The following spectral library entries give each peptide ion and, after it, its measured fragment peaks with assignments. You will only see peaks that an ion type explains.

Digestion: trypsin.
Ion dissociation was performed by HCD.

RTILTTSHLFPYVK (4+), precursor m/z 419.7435
110.072 36 imm(H)
120.081 44 imm(F)
129.102 28 y1-H2O
130.086 27 y1-NH3
136.076 16 imm(Y)
147.113 26 y1
225.098 10 SH internal
233.129 6 PY-CO internal
246.182 17 y2
258.157 22 b2
261.124 16 PY internal
343.245 49 a3
360.191 7 PYV internal
371.240 100 b3
409.245 5 y3
446.755 5 b8-H2O 2+
452.258 10 y7 2+
456.329 12 a4
484.323 19 b4
506.298 33 y4
546.298 4 y9 2+
596.822 5 y10 2+
653.365 14 y5
755.440 13 b7-H2O
766.449 15 y6
Assignment confidence: near certain, 99%

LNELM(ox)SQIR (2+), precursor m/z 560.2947
158.092 7 y1-NH3
175.119 91 y1
200.139 22 a2
211.108 41 b2-NH3
228.135 92 b2
271.176 33 y2-NH3
288.203 22 y2
329.182 7 a3
340.150 29 b3-NH3
357.177 52 b3
416.261 16 y3
503.294 90 y4
586.331 80 y5-CH4SO
650.329 92 y5
699.415 65 y6-CH4SO
763.413 78 y6
828.458 100 y7-CH4SO
892.455 71 y7
942.501 39 y8-CH4SO
1006.503 27 y8
Assignment confidence: near certain, 99%

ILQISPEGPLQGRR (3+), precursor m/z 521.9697
101.071 12 imm(Q)
175.119 20 y1
185.093 6 SP internal
199.108 4 PE-CO internal
199.181 79 a2
201.124 5 IS internal
214.155 20 LQ-CO internal
227.103 5 PE internal
227.175 30 b2
242.150 23 LQ internal
355.234 18 b3
392.233 64 y7 2+
456.754 5 y8 2+
496.767 18 y9-NH3 2+
505.279 71 y9 2+
540.284 7 y10-NH3 2+
548.796 91 y10 2+
605.339 100 y11 2+
660.364 32 y12-H2O 2+
660.857 67 y12-NH3 2+
669.367 90 y12 2+
709.409 5 y6-NH3
725.910 39 y13 2+
766.432 16 y7-NH3
783.456 6 y7
895.477 5 y8-NH3
1096.582 6 y10
Assignment confidence: near certain, 99%